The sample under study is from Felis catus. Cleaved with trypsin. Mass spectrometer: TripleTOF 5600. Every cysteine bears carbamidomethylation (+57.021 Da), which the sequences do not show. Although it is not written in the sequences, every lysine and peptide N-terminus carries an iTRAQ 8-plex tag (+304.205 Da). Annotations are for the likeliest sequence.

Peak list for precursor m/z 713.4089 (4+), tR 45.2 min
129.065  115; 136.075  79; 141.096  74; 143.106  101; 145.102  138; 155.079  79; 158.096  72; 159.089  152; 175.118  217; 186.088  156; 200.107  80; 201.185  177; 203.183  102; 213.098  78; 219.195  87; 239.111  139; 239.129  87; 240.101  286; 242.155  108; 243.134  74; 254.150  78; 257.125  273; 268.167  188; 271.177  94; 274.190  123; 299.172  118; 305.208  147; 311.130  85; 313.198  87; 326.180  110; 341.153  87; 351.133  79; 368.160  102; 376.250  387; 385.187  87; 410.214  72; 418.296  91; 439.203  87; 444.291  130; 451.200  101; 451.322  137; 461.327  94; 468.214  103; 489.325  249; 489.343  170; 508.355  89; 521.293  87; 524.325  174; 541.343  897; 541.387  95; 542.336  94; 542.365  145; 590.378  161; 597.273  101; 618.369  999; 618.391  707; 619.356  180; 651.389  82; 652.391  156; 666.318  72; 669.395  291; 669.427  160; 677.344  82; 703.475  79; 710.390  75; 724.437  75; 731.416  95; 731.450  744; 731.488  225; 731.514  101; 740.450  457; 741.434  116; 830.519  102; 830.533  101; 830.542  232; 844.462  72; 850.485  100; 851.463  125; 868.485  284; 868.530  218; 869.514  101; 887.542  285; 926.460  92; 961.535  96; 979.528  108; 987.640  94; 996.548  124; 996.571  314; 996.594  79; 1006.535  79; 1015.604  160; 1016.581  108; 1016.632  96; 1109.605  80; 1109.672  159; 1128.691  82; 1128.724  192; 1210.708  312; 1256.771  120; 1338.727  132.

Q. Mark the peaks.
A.
175.118  y1 +R
274.190  y2 +V
444.291  y4 +GL
541.343  y5 +P
271.177  y5^2+
669.395  y6 +Q
740.450  y7 +A
868.485  y8 +Q
996.548  y9 +Q
1210.708  y11 +TL
1338.727  y12 +Q
376.250  b1 +A
489.325  b2 +L
618.369  b3 +E
731.450  b4 +L
830.533  b5 +V
887.542  b6 +G
1015.604  b7 +Q
1128.691  b8 +L
1256.771  b9 +Q
158.096  y1-NH3
524.325  y5-NH3
851.463  y8-NH3
979.528  y9-NH3
590.378  a3
186.088  internal GQ
243.134  internal LE
257.125  internal QQ
299.172  internal GQL

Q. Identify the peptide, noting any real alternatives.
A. ALELVGQLQQQQTLQQAQPGLVR
Confidence: 99%

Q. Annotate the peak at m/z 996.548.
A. The identity of the m/z 996.548 peak is y9: the last 9 residues (QQAQPGLVR), charge 1+.

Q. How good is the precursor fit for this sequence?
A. The theoretical value, m/z 713.4080, yields a relative error of +1.2 ppm.

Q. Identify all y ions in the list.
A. y1, y2, y4, y5, y6, y7, y8, y9, y11 and y12.